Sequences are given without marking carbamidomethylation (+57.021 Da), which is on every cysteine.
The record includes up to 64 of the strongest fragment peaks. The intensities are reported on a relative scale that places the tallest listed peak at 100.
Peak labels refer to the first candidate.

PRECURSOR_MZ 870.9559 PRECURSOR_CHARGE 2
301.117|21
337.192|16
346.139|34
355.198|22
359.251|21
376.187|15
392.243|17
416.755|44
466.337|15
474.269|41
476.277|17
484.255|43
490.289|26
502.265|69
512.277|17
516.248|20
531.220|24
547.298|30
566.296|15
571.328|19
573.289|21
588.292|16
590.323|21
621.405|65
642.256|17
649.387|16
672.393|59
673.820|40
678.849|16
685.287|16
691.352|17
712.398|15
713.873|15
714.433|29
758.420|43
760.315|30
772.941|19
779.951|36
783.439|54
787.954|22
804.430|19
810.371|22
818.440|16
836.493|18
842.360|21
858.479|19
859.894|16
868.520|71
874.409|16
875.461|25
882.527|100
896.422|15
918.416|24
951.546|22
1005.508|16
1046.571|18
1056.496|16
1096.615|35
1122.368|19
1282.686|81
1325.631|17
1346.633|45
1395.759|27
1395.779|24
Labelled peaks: 346.139 (b3) | 516.248 (b5) | 649.387 (int. PLPLDI) | 672.393 (y6) | 760.315 (b7) | 804.430 (y15-H2O^2) | 882.527 (y8) | 1096.615 (y10) | 1282.686 (y12) | 1395.779 (y13)
Putative peptide: DVMLGEDVPLPLDISK
P(correct): 0.90
Other possibilities: n/a
Formula: C77H129N17O26S; Matched intensity: 23%; Bonds covered: 7 of 15; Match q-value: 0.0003; Neutral mass: 1739.897 Da

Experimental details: The material is from Arabidopsis thaliana. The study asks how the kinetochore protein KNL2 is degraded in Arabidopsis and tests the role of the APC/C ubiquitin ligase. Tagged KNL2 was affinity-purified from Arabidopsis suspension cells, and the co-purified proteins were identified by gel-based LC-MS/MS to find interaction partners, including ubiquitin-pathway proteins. Digestion protease: trypsin. The mass spectrometer used for acquisition was maXis.